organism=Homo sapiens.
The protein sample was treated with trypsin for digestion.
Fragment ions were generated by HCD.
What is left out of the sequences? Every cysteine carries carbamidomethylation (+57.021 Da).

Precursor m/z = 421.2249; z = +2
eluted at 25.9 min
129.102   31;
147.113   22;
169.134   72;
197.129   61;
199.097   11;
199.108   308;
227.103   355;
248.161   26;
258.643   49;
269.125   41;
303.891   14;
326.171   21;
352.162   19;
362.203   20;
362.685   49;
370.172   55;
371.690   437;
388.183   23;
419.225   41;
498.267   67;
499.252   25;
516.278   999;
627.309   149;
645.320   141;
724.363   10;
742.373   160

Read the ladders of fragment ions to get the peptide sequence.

Neutral precursor mass: 840.435 Da, from m/z 421.2249 at charge 2+.

y series from the C-terminal end, starting value H2O + H+ (19.018):
y1 147.113: +128.095 = K
y2 248.161: +101.048 = T
y3 362.203: +114.042 = N
y4 419.225: +57.022 = G
y5 516.278: +97.053 = P
y6 645.320: +129.042 = a gap consistent with E
y7 742.373: +97.053 = P
Remainder from the last y ion to MH+: 99.07 = V

Stepping through the b ions from the N-terminus, beginning from a proton (1.007):
b2 197.129: +196.122 = tentatively P + V, order unknown
b3 326.171: +129.042 = a gap consistent with E

So far the sequence reads VP<gap 129.042>PGNTK, with masses in place of the unread parts.

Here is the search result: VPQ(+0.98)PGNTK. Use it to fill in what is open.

Gap 129.042 -> Q(+0.98) (129.043)
Its calculated mass is 840.434 Da, and the precursor gives 840.435.

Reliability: very high
Marked peaks:
m/z 129.102: y_1-H2O
m/z 147.113: y_1
m/z 169.134: a_2
m/z 197.129: b_2
m/z 199.108: int(PQ(+0.98)-CO)
m/z 227.103: int(PQ(+0.98))
m/z 248.161: y_2
m/z 258.643: y_5(2+)
m/z 269.125: int(PGN)
m/z 326.171: b_3
m/z 362.203: y_3
m/z 362.685: y_7-H2O(2+)
m/z 370.172: int(PGNT)
m/z 371.690: y_7(2+)
m/z 419.225: y_4
m/z 498.267: y_5-H2O
m/z 499.252: y_5-NH3
m/z 516.278: y_5
m/z 627.309: y_6-H2O
m/z 645.320: y_6
m/z 724.363: y_7-H2O
m/z 742.373: y_7